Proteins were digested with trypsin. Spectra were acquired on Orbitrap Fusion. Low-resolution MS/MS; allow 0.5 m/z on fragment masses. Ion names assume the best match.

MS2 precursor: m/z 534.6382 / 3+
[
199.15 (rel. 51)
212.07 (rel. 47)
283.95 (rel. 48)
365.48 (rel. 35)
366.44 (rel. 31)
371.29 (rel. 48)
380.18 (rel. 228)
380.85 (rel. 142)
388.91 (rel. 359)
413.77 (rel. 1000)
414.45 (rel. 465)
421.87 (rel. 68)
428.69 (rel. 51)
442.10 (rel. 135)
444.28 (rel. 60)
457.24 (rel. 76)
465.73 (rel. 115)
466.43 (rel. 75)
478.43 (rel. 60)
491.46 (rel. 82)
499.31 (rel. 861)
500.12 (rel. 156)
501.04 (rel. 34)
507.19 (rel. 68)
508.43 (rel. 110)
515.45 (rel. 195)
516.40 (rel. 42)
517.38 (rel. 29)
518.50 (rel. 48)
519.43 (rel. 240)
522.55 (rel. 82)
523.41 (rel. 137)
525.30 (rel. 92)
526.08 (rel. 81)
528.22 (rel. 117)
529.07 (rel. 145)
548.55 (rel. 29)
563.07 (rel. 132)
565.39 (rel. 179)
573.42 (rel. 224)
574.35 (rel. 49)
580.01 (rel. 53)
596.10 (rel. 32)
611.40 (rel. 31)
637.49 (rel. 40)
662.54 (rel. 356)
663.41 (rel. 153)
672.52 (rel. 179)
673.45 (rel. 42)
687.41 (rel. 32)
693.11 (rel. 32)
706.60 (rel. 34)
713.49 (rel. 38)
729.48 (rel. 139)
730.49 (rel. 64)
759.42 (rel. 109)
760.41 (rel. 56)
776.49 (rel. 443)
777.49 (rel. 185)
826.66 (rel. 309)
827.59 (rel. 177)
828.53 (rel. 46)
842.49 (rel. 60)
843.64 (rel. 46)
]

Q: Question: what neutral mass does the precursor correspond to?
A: Result 1600.893 Da; calc: (m/z − 1.00728) × 3.

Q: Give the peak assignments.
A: 573.42 y5 | 672.52 y6 +V | 729.48 y7 +G | 826.66 y8 +P | 413.77 y8 2+ | 519.43 y10 2+ +PN | 563.07 y11 2+ +S | 478.43 b4 | 565.39 b5 +S | 662.54 b6 +P | 776.49 b7 +N | 388.91 b7 2+ | 465.73 b9 2+ +PG | 515.45 b10 2+ +V | 580.01 b11 2+ +E | 693.11 b13 2+ +II | 759.42 b7-NH3 | 529.07 parent-H2O 3+ | 574.35 y5 iso1 | 663.41 b6 iso1 | 673.45 y6 iso1 | 730.49 y7 iso1 | 760.41 b7-NH3 iso1 | 777.49 b7 iso1 | 827.59 y8 iso1

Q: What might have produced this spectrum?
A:
* LNHLSPNPGVEIIAK, 0.99